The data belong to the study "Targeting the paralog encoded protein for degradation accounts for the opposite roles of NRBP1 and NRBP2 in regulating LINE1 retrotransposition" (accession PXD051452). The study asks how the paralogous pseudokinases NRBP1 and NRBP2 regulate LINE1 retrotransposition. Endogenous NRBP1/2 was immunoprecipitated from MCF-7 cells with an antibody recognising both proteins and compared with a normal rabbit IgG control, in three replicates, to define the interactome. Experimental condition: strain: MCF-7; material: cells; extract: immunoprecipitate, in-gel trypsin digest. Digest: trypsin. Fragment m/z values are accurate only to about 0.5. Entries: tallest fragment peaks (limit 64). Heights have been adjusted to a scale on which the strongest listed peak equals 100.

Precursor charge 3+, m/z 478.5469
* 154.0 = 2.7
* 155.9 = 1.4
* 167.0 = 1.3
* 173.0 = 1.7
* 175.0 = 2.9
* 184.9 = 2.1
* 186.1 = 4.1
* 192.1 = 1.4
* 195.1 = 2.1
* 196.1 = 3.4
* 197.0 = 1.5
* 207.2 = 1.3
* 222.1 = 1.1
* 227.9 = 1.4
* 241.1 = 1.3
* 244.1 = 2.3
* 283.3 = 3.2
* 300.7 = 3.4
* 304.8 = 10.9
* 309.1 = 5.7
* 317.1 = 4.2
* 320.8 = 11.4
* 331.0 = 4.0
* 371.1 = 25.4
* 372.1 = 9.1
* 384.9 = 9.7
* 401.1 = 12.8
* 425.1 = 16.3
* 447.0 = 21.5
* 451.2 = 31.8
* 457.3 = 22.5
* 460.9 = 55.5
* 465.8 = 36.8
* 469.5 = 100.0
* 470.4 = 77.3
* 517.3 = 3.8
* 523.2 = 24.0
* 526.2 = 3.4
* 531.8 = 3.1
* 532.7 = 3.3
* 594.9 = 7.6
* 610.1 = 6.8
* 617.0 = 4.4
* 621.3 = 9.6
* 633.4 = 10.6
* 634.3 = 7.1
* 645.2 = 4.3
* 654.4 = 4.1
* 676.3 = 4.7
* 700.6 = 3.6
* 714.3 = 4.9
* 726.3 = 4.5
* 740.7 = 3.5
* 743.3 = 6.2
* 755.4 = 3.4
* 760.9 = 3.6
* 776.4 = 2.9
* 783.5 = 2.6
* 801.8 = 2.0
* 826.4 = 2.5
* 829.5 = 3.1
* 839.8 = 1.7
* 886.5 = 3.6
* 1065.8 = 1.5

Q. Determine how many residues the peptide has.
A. 12 amino acid residues.

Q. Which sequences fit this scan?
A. SRQPDGC[+57.0215]M[+15.9949]DPVR, probability 0.90

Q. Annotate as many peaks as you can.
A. y1 (175.0), b2 (244.1), y3 (371.1), b7(2+) (401.1), b4-18 (451.2), b8-18(2+) (465.8), b4 (469.5), y9(2+) (531.8), b11-18(2+) (621.3), y5 (633.4)

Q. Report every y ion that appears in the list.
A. y1, y3, y5 and y9.

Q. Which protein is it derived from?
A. NEDD4-like E3 ubiquitin-protein ligase WWP1 (WWP1, Q9H0M0), residues 329 to 340.

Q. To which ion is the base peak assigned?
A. Peak m/z 469.5 -> b4: the first 4 residues (SRQP), charge 1+.

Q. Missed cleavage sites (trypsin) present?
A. 1 skipped, after R2.